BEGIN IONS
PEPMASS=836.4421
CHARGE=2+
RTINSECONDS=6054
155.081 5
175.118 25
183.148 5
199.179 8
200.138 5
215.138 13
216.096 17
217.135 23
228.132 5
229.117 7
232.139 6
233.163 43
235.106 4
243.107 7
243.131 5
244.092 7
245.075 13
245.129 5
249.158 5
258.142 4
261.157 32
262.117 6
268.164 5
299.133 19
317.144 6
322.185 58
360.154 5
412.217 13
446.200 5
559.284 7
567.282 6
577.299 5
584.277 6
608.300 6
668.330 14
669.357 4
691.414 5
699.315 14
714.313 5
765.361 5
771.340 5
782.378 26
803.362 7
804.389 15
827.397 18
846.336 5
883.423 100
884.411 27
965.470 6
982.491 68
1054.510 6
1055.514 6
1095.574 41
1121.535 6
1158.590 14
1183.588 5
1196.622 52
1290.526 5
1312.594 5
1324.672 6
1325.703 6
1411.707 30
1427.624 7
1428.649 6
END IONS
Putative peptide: IFSQTLVTNTTSFGR, high, 99%
Modified residues: none; Chemical formula: C74H118N20O24; Monoisotopic mass: 1670.8628 Da; Precursor error: +4.1 ppm; Backbone bonds with an ion: 11 of 14; Observed mass: 1670.870 Da; Order not fixed by the main ion series: I1-F2, T11-F13
Interpreted peaks: y1+ (175.118), int TL (215.138), int SQ (216.096), y2+ (232.139), a2+ (233.163), int FS (235.106), b2+ (261.157), int SQT-H2O (299.133), int SQT (317.144), b5-H2O+ (559.284), y5+ (567.282), b5+ (577.299), y6+ (668.330), y7+ (782.378), y8+ (883.423), y9-NH3+ (965.470), y9+ (982.491), y10+ (1095.574), y11+ (1196.622), y12+ (1324.672), y13+ (1411.707)

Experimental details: Enzyme used for proteolysis: trypsin. Spectra were acquired by HCD fragmentation; the instrument was Q Exactive.